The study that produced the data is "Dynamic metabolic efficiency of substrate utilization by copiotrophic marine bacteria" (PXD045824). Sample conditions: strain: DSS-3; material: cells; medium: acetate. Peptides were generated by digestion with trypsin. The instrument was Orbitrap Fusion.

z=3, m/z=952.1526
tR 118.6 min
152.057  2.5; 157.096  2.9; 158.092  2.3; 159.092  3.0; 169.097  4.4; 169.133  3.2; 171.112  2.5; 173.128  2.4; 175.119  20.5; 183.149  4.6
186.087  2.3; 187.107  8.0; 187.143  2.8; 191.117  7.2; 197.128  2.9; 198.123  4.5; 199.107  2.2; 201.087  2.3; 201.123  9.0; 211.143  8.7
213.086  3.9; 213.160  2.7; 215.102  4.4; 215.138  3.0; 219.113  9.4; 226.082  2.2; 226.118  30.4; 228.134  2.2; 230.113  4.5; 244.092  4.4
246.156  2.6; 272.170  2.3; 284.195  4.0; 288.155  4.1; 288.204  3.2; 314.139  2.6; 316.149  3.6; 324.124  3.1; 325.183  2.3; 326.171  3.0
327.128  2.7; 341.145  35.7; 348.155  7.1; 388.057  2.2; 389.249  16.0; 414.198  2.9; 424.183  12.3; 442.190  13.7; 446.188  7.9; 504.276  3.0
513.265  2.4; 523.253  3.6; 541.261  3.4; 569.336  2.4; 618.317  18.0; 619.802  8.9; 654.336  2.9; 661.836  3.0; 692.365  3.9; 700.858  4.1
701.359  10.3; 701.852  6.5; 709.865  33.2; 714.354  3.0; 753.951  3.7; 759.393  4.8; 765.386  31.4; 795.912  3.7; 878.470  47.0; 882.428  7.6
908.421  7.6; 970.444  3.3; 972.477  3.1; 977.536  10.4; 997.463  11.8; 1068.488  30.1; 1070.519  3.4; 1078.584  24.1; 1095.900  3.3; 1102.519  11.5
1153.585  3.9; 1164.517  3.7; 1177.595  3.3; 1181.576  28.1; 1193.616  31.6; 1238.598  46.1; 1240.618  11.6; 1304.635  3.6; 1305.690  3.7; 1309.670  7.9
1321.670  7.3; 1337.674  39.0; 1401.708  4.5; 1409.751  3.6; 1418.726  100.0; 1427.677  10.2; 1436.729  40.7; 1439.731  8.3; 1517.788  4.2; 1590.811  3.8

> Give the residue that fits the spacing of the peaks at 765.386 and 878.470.
The residue matching the gap of 113.084 is leucine or isoleucine (L/I), residue mass 113.084.

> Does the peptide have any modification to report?
None.

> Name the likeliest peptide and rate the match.
DVTQTSLHDAIGVVPQDTVLFNDTIR
Chance of being right: 99%
Also possible: none

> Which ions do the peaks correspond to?
175.119 -> y_1; 288.204 -> y_2; 389.249 -> y_3; 504.276 -> y_4; 618.317 -> y_5; 765.386 -> y_6; 878.470 -> y_7; 977.536 -> y_8; 1078.584 -> y_9; 1193.616 -> y_10; 1321.670 -> y_11; 1418.726 -> y_12; 709.865 -> y_12^2; 1517.788 -> y_13; 759.393 -> y_13^2; 215.102 -> b_2; 316.149 -> b_3; 882.428 -> b_8; 997.463 -> b_9; 1068.488 -> b_10; 1181.576 -> b_11; 1238.598 -> b_12; 619.802 -> b_12^2; 1337.674 -> b_13; 1436.729 -> b_14; 158.092 -> y_1-NH3; 1304.635 -> y_11-NH3; 1401.708 -> y_12-NH3; 700.858 -> y_12-H2O^2; 701.359 -> y_12-NH3^2; 187.107 -> a_2; 288.155 -> a_3; 1153.585 -> a_11; 1309.670 -> a_13; 157.096 -> internal-GV; 169.133 -> internal-VP-CO; 171.112 -> internal-IG; 173.128 -> internal-VT-CO; 187.143 -> internal-TI-CO; 197.128 -> internal-VP; 198.123 -> internal-PQ-CO; 201.123 -> internal-VT; 213.160 -> internal-VL; 215.138 -> internal-TI; 226.118 -> internal-PQ; 230.113 -> internal-TQ; 244.092 -> internal-QD; 325.183 -> internal-VPQ; 341.145 -> internal-PQD; 442.190 -> internal-PQDT; 541.261 -> internal-PQDTV

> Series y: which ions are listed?
y1, y2, y3, y4, y5, y6, y7, y8, y9, y10, y11, y12 and y13.